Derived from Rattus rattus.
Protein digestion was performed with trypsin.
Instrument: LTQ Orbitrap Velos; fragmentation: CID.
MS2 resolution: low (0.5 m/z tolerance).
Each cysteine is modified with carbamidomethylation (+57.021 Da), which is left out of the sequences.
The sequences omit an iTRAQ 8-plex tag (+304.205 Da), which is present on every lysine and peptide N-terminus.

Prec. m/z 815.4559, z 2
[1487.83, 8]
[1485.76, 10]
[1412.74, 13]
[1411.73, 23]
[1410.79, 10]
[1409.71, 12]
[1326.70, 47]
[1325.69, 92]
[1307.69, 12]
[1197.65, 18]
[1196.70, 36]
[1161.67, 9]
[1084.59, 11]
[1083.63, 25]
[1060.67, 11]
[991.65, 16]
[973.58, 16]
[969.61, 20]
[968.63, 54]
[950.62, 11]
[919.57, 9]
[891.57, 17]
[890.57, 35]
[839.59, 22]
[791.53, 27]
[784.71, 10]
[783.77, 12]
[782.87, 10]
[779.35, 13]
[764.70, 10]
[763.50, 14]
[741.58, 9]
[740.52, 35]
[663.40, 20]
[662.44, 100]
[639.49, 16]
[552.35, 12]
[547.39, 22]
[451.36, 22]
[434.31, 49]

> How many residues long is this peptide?
9 residues in total.

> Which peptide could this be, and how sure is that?
ELDEVTSTK, probability 0.99

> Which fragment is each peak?
b3 = 662.44 | y6 = 968.63 | b1 = 434.31 | y8 = 1196.70 | b5 = 890.57 | y4 = 740.52 | b4 = 791.53 | y7 = 1083.63 | y1 = 451.36 | b2 = 547.39 | y5 = 839.59 | y6 13C = 969.61 | b3 13C = 663.40 | y8 13C = 1197.65 | b5 13C = 891.57 | y3 = 639.49 | b6 = 991.65 | b6-H2O = 973.58 | a4 = 763.50 | y2 = 552.35 | b7-H2O = 1060.67 | y7 13C = 1084.59 | y6-H2O = 950.62 | b8-H2O = 1161.67 | y4 13C = 741.58